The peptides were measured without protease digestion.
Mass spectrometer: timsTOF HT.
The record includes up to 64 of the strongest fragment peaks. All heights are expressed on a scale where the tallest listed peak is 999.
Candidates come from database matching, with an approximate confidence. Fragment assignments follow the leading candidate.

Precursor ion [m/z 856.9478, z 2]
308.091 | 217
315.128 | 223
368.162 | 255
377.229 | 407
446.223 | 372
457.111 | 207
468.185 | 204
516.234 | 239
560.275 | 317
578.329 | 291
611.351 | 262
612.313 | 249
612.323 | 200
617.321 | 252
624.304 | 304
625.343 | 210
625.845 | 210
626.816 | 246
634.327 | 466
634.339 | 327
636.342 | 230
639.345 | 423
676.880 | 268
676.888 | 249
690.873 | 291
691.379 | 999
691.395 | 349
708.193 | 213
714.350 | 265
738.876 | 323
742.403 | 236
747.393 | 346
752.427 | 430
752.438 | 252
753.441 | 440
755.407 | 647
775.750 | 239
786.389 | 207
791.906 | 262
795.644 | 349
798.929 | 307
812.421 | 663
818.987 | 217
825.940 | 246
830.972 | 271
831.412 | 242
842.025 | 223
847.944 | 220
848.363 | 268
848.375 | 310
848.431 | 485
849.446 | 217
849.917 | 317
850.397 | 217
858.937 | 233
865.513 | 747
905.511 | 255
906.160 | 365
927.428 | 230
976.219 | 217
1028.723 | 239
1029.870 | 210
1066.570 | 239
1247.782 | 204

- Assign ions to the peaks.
  y4: 446.223
y5 +N: 560.275
y8 +SNS: 848.375
b6: 639.345
b7 +L: 752.427
b8 +L: 865.513
b10 +SN: 1066.570
b12 2+ +SN: 634.339
b13 2+ +L: 690.873
b15 2+ +QD: 812.421
y3-H2O: 315.128
a6: 611.351
precursor-H2O 2+: 847.944
precursor-NH3 2+: 848.431

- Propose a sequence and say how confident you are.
  * KPGEQVLLSNSNLQDA: confident

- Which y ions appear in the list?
  y4, y5 and y8.